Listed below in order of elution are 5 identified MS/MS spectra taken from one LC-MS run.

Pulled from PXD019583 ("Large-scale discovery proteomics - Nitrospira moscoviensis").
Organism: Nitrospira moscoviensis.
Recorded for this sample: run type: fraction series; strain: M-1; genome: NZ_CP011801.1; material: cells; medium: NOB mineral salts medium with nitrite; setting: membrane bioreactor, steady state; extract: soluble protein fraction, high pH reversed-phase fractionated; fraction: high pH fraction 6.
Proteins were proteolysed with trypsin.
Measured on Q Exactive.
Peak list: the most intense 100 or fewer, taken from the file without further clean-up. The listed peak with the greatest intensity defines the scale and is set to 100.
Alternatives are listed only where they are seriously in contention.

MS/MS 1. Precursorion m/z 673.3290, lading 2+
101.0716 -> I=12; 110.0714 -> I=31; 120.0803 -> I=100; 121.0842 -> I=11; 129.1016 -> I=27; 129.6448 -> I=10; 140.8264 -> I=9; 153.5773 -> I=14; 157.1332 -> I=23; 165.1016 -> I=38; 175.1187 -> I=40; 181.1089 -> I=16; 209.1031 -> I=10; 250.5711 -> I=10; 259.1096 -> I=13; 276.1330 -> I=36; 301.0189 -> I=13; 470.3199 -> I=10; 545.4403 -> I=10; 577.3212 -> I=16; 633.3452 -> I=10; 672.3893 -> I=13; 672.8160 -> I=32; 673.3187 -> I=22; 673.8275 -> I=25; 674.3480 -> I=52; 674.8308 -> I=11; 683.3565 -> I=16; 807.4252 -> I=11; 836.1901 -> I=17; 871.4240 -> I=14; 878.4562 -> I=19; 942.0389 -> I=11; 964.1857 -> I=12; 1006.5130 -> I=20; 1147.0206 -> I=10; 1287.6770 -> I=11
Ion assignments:
120.0803	immonium F
175.1187	y1
276.1330	b2
577.3212	y5
871.4240	y7
259.1096	b2-NH3
101.0716	immonium Q
121.0842	immonium F isotope
Best candidate: FQQAFM[Oxidation]TSTLR - good, 90%

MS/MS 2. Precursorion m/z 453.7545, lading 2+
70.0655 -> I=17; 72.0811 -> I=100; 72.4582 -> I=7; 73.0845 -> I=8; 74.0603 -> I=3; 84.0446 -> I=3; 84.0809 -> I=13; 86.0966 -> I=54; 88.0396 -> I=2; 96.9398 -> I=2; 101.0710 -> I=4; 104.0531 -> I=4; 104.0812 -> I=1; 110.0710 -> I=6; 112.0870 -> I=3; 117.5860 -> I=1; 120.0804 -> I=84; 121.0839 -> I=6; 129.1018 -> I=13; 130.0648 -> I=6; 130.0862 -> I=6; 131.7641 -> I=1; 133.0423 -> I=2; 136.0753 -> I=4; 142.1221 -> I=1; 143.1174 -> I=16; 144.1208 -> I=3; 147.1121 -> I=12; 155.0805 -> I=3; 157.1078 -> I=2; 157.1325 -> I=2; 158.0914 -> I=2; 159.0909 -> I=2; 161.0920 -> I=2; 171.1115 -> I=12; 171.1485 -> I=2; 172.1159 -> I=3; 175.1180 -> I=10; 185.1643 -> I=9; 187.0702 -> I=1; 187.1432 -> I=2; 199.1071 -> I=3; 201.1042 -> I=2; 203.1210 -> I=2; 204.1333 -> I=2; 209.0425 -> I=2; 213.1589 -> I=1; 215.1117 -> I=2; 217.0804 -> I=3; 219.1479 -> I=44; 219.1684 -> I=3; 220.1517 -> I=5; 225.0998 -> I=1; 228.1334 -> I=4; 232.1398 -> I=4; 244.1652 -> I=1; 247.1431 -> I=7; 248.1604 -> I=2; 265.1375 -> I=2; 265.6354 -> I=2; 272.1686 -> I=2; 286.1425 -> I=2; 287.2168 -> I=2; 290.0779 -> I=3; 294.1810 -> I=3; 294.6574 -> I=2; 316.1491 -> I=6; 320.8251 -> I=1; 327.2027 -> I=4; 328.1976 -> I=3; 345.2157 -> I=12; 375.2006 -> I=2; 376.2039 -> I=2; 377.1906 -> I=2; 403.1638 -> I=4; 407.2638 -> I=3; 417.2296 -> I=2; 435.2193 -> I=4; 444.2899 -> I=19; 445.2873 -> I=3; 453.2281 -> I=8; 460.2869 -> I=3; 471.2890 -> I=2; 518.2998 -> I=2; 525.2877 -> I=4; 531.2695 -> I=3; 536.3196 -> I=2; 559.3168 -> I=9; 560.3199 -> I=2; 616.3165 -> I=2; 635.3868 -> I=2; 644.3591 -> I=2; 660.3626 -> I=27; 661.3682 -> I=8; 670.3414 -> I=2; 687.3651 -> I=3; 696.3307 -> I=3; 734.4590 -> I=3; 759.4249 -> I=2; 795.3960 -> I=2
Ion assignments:
72.0811	immonium V
120.0804	immonium F
86.0966	immonium L/I
219.1479	a2
660.3626	y6
444.2899	y4
143.1174	int LG-CO
171.1115	int LG
175.1180	y1
185.1643	int VL-CO
559.3168	y5
73.0845	immonium V isotope
661.3682	y6 isotope
247.1431	b2
316.1491	int VTD
121.0839	immonium F isotope
220.1517	a2 isotope
232.1398	y2
328.1976	y3-NH3
144.1208	int LG-CO isotope
74.0603	immonium T
217.0804	int TD
172.1159	int LG isotope
112.0870	immonium R-NH3
158.0914	y1-NH3
560.3199	y5 isotope
759.4249	y7
157.1078	y1-H2O
88.0396	immonium D
215.1117	y2-NH3
213.1589	int VL
Best candidate: FVTDVLGR - firm, 99%

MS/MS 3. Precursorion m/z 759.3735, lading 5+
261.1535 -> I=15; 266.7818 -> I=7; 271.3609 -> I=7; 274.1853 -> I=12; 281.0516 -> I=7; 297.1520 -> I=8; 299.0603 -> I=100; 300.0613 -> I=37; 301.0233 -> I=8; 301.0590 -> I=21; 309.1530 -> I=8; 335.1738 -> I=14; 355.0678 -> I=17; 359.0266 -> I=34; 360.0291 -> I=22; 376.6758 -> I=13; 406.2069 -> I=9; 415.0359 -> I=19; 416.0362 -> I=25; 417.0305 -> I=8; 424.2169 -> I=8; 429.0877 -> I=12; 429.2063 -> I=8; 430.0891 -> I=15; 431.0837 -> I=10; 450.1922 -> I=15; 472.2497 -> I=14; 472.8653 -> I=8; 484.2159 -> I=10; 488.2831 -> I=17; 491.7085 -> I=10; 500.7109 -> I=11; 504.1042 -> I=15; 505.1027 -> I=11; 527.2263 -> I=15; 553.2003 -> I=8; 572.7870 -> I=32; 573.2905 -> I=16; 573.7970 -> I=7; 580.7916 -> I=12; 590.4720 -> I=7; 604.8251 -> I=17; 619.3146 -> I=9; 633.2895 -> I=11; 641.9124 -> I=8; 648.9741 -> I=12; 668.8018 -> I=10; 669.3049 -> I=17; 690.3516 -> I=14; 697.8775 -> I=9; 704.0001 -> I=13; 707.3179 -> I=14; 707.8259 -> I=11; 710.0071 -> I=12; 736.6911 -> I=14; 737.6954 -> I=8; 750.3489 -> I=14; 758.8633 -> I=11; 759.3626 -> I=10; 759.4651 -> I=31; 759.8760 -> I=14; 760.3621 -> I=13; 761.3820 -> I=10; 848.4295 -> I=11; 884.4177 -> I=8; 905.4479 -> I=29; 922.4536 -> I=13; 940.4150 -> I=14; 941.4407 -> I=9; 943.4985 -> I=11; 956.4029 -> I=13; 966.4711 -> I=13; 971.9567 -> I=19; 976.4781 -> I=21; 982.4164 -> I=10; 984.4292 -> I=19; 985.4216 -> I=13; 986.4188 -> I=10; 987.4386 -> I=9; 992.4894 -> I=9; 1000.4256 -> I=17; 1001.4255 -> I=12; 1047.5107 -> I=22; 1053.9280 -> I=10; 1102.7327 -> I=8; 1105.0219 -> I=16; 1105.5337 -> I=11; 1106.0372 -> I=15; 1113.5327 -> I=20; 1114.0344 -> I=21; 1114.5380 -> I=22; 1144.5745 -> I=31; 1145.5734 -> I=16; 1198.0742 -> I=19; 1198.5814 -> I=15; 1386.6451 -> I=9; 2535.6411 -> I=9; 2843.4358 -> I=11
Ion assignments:
572.7870	y12^2+
1144.5745	y12
905.4479	y9
1114.5380	b23^2+ 2nd isotope
1047.5107	y11
1114.0344	b23^2+ isotope
976.4781	y10
1113.5327	b23^2+
971.9567	b20^2+
488.2831	y4
1000.4256	b10
669.3049	b14^2+ isotope
1105.0219	b23-NH3^2+
1145.5734	y12 isotope
573.2905	y12^2+ isotope
450.1922	b9^2+
261.1535	y2
690.3516	y6
376.6758	b8^2+
1001.4255	b10 isotope
633.2895	b13^2+
500.7109	b10^2+
848.4295	y8
668.8018	b14^2+
982.4164	b10-H2O
761.3820	y7
491.7085	b10-H2O^2+
619.3146	y5
424.2169	int PAPSA
297.1520	int PAAG
573.7970	y12^2+ 2nd isotope
Best candidate: DRSHAAGGM[Oxidation]TPPAALTPSHAPSVPAPSAPAAGSAAMNINK - good, 90%

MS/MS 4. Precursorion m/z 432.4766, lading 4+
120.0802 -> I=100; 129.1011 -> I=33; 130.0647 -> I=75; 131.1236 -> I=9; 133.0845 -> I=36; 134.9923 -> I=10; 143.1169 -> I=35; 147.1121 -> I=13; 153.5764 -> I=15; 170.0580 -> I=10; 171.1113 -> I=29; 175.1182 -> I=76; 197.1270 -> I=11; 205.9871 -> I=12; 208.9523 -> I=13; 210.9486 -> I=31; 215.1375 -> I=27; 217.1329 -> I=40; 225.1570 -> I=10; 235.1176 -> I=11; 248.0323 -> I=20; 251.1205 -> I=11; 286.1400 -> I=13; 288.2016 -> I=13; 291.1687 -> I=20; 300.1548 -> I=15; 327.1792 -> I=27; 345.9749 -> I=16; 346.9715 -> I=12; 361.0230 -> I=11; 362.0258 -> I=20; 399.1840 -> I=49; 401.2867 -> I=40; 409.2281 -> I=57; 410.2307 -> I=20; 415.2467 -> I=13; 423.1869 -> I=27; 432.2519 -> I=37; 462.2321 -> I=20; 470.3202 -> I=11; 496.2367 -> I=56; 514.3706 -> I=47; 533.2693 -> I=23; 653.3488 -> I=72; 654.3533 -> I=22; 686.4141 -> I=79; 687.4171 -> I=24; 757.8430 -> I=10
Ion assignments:
120.0802	immonium F
175.1182	y1
653.3488	y5
409.2281	y3
327.1792	y5^2+
533.2693	b5
654.3533	y5 isotope
462.2321	b4
410.2307	y3 isotope
300.1548	int EGI
Best candidate: KAFDAEGIEIPFPHR - good, 90%

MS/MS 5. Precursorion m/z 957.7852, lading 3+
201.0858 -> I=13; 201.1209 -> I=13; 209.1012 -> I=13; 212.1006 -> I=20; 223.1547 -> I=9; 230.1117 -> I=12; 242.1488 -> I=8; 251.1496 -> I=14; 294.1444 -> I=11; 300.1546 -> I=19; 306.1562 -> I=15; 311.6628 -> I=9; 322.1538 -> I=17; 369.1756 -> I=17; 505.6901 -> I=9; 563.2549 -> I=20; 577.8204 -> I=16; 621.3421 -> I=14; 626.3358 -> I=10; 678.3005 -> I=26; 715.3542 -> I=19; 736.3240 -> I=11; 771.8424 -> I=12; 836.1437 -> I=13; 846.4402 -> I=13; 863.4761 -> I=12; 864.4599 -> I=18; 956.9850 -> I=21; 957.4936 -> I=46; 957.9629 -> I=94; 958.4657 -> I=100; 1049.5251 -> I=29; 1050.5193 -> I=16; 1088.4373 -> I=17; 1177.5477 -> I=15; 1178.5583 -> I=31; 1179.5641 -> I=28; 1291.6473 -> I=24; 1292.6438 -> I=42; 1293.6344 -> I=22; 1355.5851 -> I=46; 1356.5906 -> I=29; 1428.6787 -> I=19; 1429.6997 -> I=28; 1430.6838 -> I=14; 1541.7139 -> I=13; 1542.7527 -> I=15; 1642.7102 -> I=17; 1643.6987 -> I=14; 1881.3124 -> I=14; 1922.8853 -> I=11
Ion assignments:
1355.5851	y13
1356.5906	y13 isotope
678.3005	y13^2+
563.2549	y5
212.1006	b2-H2O
1642.7102	y15
369.1756	b4-NH3
1088.4373	y10
209.1012	y4-NH3^2+
230.1117	b2
Best candidate: QTVGVSDSVSGLVTWPVAHSEGDEGMAR - good, 90%